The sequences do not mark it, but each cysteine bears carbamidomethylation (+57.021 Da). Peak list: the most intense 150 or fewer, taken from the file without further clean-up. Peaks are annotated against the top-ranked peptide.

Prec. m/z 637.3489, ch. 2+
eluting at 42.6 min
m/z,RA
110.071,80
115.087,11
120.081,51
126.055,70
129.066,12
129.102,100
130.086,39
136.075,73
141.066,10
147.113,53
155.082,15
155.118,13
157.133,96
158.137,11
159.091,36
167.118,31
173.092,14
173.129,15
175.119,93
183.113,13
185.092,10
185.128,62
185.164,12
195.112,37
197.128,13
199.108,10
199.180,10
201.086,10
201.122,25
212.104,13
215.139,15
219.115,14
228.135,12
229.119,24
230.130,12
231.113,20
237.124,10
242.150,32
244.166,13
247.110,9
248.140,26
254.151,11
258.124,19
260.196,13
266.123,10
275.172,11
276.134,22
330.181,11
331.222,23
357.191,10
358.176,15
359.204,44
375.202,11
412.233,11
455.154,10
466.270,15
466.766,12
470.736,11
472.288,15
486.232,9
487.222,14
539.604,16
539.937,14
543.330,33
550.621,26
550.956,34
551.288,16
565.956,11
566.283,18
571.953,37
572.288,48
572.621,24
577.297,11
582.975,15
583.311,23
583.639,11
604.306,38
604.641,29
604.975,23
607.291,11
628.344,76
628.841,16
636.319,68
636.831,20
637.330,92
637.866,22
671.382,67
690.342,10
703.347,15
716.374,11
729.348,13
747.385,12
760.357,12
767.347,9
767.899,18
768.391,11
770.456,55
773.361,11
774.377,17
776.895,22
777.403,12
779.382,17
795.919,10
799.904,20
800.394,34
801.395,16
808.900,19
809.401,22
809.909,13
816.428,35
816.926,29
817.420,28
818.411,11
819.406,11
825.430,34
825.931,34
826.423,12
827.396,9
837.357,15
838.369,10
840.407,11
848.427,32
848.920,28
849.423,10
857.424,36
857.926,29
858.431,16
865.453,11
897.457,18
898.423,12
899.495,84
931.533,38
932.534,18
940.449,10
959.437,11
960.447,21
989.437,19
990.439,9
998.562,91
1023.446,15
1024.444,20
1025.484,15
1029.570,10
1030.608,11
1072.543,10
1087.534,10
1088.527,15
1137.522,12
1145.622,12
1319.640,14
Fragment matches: [(120.081, "imm. F"), (175.119, "y1+"), (248.140, "a2+"), (258.124, "b2-H2O+"), (276.134, "b2+"), (357.191, "b3-H2O+"), (358.176, "b3-NH3+"), (359.204, "y3+"), (375.202, "b3+"), (472.288, "y4+"), (486.232, "b4-H2O+"), (487.222, "b4-NH3+"), (543.330, "y5+"), (628.344, "parent-H2O++"), (628.841, "parent-H2O++ M+1"), (671.382, "y6+"), (770.456, "y7+"), (899.495, "y8+"), (998.562, "y9+"), (1145.622, "y10+")]
Best match: QFVEVQALPSR (very high)
Modified residues: none | Calculated mass: 1272.6826 Da | Error: +0.5 ppm | Matched intensity: 21% | Bond coverage: 9 of 10 | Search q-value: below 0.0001 | Measured neutral mass: 1272.683 Da

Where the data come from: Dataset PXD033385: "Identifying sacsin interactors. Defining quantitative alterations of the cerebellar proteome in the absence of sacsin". The study's record names Homo sapiens and Mus musculus. Digest: trypsin. Tandem mass spectra were obtained by HCD.